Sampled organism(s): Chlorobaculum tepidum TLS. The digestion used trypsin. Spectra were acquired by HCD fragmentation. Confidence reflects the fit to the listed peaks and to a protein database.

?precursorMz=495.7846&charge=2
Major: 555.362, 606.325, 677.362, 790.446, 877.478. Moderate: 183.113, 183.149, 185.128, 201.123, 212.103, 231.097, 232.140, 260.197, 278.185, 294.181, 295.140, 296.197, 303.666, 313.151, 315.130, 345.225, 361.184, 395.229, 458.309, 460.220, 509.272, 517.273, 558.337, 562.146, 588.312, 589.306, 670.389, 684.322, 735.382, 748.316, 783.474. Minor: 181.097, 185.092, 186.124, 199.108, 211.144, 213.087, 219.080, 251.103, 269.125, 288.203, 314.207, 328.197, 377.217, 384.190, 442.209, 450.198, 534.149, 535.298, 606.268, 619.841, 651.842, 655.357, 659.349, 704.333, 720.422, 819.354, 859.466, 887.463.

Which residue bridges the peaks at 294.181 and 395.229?
Gap: 101.048 | Match: threonine (T) | Residue mass: 101.048

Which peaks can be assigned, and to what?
{"y5": 606.325, "y6": 677.362, "y8": 877.478, "y7": 790.446, "b2": 201.123, "b3-H2O": 296.197, "y5-H2O": 588.312, "int. PNT": 313.151, "y3": 395.229, "y5(2+)": 303.666, "int. PN": 212.103, "y4": 509.272, "y2": 294.181, "int. PNT-H2O": 295.140, "int. PNTF": 460.220, "b2-H2O": 183.113, "b3": 314.207, "int. APNT": 384.190, "y8-H2O": 859.466, "y3-H2O": 377.217, "y6-H2O": 659.349}

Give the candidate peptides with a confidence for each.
{"LSLAPNTFK": 0.99}
Probably co-isolated: LAM[Oxidation]EDKLDPIIGR, charge 3, m/z 496.27; its peaks: b2 185.128, y2 232.140, y3 345.225, y4 458.309, y5 555.362, y6 670.389, b6 704.333, y7 783.474